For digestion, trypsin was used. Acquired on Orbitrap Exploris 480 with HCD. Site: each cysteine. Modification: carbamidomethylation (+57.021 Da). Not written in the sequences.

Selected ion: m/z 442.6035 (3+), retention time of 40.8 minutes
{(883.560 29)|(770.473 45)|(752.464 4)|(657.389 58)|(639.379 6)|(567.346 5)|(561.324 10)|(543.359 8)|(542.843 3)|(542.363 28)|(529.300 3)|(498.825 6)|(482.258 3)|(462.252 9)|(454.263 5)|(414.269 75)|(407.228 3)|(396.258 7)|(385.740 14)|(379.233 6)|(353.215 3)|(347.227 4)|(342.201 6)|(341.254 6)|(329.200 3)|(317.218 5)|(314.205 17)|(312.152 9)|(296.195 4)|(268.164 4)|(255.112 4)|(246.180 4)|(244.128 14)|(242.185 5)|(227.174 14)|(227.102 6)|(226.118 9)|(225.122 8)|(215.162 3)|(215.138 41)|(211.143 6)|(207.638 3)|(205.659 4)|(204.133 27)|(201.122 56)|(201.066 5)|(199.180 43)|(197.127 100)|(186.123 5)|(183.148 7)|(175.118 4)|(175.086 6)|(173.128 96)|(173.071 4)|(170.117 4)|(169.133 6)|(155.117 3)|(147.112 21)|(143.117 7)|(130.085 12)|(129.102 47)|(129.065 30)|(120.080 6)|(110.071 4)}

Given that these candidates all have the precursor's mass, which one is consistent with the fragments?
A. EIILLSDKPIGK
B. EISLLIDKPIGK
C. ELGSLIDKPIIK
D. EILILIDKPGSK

Option B, EISLLIDKPIGK. Per candidate, the matched b and y ions number 8 for A, 12 for B, 1 for C and 1 for D.

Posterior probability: 99%
Peak annotations: y_1 = 147.112 | y_2 = 204.133 | y_3 = 317.218 | y_4 = 414.269 | y_4^2 = 207.638 | y_5 = 542.363 | y_6 = 657.389 | y_6^2 = 329.200 | y_7 = 770.473 | y_7^2 = 385.740 | y_8 = 883.560 | y_9^2 = 498.825 | y_1-18 = 129.102 | y_1-17 = 130.085 | y_2-18 = 186.123 | y_4-18 = 396.258 | y_6-18 = 639.379 | y_7-18 = 752.464 | b_2-18 = 225.122 | b_3-18 = 312.152 | a_2 = 215.138 | internal PIG = 268.164 | internal ISL-18 = 296.195 | internal ISL = 314.205 | internal LID = 342.201 | internal IDKP = 454.263